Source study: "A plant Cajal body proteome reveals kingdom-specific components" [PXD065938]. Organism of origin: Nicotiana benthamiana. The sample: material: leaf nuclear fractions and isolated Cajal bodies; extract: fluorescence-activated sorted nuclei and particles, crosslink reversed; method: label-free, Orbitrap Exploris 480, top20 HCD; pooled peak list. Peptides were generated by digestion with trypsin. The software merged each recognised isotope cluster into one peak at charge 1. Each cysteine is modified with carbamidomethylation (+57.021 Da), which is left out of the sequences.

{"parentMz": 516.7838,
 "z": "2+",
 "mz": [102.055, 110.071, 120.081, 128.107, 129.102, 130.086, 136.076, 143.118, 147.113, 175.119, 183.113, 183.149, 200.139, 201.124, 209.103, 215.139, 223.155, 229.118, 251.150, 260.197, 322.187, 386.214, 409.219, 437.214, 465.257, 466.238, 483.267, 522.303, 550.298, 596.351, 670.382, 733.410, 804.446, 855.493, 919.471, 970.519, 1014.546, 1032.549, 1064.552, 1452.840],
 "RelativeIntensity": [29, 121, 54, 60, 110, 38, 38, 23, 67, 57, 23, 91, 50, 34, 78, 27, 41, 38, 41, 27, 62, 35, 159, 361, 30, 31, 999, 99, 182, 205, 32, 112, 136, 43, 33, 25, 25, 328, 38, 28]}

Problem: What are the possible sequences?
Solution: LDAHIPPGGR
ID confidence: 99%
Also possible: none in contention

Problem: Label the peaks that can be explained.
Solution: y1 175.119 | y4 386.214 | y5 483.267 | y6 596.351 | y7 733.410 | y8 804.446 | y9 919.471 | b2 229.118 | b4 437.214 | b5 550.298 | y5-NH3 466.238 | a2 201.124 | a4 409.219 | a5 522.303 | AH internal 209.103 | HI-CO internal 223.155 | HI internal 251.150 | AHI internal 322.187 | imm. H 110.071

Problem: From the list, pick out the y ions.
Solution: y1, y4, y5, y6, y7, y8 and y9.

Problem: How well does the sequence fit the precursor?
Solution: A theoretical m/z of 516.7829 puts the error at +1.8 ppm.